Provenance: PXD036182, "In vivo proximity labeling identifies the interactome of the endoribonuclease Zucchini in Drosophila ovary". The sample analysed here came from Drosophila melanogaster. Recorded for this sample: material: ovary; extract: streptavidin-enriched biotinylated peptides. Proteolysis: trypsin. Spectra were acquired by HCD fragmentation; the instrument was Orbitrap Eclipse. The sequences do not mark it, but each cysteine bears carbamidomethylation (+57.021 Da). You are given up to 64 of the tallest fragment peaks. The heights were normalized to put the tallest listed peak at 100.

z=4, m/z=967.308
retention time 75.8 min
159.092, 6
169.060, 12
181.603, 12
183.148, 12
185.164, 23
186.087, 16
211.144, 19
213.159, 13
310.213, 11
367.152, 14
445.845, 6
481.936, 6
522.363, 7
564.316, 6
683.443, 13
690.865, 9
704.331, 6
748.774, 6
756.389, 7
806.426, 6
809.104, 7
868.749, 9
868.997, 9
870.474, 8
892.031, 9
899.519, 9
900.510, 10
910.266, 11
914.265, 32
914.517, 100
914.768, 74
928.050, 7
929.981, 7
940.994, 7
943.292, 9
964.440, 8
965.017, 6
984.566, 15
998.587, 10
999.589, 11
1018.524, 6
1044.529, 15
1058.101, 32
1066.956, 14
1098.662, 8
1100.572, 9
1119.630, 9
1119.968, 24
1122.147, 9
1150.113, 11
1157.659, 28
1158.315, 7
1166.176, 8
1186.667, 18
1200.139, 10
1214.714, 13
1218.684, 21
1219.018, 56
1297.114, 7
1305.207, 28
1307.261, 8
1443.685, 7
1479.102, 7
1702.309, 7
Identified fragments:
892.03 y15++
984.57 y17++
1058.10 y18++
1122.15 y19++
1157.66 y20++
1307.26 y23++
1119.63 y29+++
1218.68 y32+++
914.27 y32++++
213.16 b2+
310.21 b3+
1150.11 b21++
683.44 y6-NH3+
1305.21 b24-NH3++
185.16 a2+
914.52 y32++++ M+1
914.77 y32++++ M+2
1119.97 y29+++ M+1
1219.02 y32+++ M+1
Sequence: VLPSICNEVLKSVIAKFNASQLITQRQQVSLLIR, 90%
PTMs: only the fixed ones
Monoisotopic mass: 3865.1975 Da
Matched intensity: 56%
Bonds covered: 10 of 33
Organism: Drosophila melanogaster
Residues whose order the peaks leave open: V1-L2, S4-I5, C6-K11, S12-I14, N18-A19, S20-Q21, L22-R34